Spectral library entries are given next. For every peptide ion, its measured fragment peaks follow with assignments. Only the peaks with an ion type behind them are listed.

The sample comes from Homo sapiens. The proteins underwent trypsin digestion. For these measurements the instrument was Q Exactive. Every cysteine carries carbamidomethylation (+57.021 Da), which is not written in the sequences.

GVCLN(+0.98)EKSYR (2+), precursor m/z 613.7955
133.043   7207 immonium C(cam)
136.076   5646 immonium Y
157.097   1035 b2
175.119   4837 y1
317.127   3506 b3
553.308   2595 y4
682.351   5796 y5
797.376   10000 y6
910.462   4019 y7
1070.495   3299 y8
How sure: confident, 99%